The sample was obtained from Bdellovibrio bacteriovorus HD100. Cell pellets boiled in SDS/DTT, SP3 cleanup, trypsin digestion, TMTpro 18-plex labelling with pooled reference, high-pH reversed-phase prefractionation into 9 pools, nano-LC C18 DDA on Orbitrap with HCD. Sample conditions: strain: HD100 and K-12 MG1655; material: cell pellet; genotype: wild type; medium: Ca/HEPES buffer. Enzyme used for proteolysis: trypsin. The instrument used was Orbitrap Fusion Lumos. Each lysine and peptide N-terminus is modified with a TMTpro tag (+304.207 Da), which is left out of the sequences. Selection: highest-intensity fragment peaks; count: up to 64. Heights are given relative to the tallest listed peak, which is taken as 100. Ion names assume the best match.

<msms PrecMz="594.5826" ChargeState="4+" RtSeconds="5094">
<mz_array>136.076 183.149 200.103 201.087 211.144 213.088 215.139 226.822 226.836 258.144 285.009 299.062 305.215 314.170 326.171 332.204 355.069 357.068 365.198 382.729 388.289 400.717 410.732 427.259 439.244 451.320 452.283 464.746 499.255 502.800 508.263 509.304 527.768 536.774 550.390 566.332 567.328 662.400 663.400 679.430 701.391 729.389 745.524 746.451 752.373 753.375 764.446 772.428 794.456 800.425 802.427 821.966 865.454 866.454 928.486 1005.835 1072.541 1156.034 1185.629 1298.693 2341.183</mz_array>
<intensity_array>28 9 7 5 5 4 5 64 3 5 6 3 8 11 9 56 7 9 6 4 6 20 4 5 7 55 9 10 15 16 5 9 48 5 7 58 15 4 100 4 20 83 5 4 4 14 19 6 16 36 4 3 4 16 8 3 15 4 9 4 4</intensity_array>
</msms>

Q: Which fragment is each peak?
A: 451.320 y1 +K, 663.400 y3 +PD, 332.204 y3++, 764.446 y4 +T, 382.729 y4++, 452.283 b1 +F, 509.304 b2 +G, 566.332 b3 +G, 729.389 b4 +Y, 800.425 b5 +A, 928.486 b6 +Q, 1072.541 b8 +SG, 1185.629 b9 +L, 701.391 a4, 772.428 a5, 200.103 internal-AQ, 201.087 internal-AE, 213.088 internal-PD, 215.139 internal-IT, 258.144 internal-SGL, 314.170 internal-LAE, 427.259 internal-LLAE, 136.076 immonium Y, 305.215 cleaved tag

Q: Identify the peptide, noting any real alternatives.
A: FGGYAQSGLLAEITPDK (0.99)

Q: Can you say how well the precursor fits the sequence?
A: With a calculated m/z of 594.5830, the error comes to -0.7 ppm.

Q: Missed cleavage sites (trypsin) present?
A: It has none.